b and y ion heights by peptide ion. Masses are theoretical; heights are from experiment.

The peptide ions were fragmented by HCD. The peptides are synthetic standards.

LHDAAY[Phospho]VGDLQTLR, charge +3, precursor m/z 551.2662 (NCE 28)
175.119 17 y1
251.150 4 b2
288.203 11 y2
315.700 7 y5^2
376.144 18 b6^2
389.251 50 y3
437.214 9 b4
508.251 33 b5
517.309 65 y4
630.393 31 y5
745.420 27 y6
751.281 100 b6
802.442 60 y7
850.349 18 b7
907.371 7 b8
1022.398 45 b9

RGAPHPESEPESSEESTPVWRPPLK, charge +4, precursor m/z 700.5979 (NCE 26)
147.113 19 y1
305.705 6 y5^2
373.191 16 b7^2
396.520 6 b11^3
398.745 10 y6^2
454.302 16 y4
481.228 29 b9^2
496.806 94 y8^2
519.279 58 b5
540.569 10 b15^3
547.329 6 y9^2
569.580 6 b16^3
594.276 19 b11^2
610.404 10 y5
613.648 10 y16^3
637.792 32 b12^2
655.367 6 y11^2
656.662 6 y17^3
681.308 16 b13^2
745.829 35 b14^2
761.038 42 y20^3
763.404 6 y13^2
796.483 16 y6
810.350 32 b15^2
847.398 6 b23^3
853.866 16 b16^2
885.093 6 b24^3
895.551 10 y7
904.390 13 b17^2
919.968 26 y16^2
961.449 13 b9
992.604 100 y8
1028.005 13 y18^2
1093.652 10 y9
1180.684 6 y10

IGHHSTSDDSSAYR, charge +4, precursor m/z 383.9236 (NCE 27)
171.113 2 b2
175.119 28 y1
205.113 6 y3^2
248.629 6 y4^2
308.172 4 b3
317.159 4 b6^2
338.182 91 y2
360.675 7 b7^2
409.219 100 y3
418.188 41 b8^2
445.231 5 b4
475.702 61 b9^2
496.251 59 y4
501.212 6 y9^2
519.218 14 b10^2
532.263 1 b5
544.728 9 y10^2
583.283 5 y5
633.310 2 b6
720.342 2 b7
835.369 6 b8
950.396 4 b9

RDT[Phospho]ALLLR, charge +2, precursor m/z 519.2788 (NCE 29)
175.119 50 y1
272.135 38 b2
288.203 11 y2
401.287 14 y3
453.149 21 b3
514.371 15 y4
524.186 4 b4
585.408 100 y5
637.271 16 b5
750.355 19 b6
863.439 16 b7

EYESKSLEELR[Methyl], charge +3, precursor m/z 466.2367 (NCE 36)
189.135 44 y1
216.134 29 y3^2
293.113 3 b2
302.219 57 y2
431.261 45 y3
444.761 11 y7^2
488.277 8 y8^2
552.798 3 y9^2
560.304 61 y4
673.388 38 y5
760.420 100 y6
888.515 5 y7
975.547 3 y8

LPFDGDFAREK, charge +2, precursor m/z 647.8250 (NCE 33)
147.113 22 y1
211.144 23 b2
325.685 2 y5^2
411.709 4 y7^2
432.257 3 y3
469.222 4 y8^2
473.239 7 b4
503.294 8 y4
542.757 16 y9^2
591.283 100 y10^2
650.362 36 y5
765.389 8 y6
822.410 56 y7
937.437 85 y8
1084.506 81 y9
1181.559 16 y10

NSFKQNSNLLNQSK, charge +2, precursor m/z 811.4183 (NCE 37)
147.113 32 y1
202.082 88 b2
234.145 74 y2
349.151 51 b3
362.203 39 y3
476.246 100 y4
477.246 17 b4
589.330 49 y5
605.304 22 b5
637.347 18 y11^2
702.414 12 y6
816.457 13 y7
903.489 26 y8
920.422 14 b8
1017.532 46 y9
1033.506 11 b9
1145.591 24 y10
1146.590 18 b10
1273.686 15 y11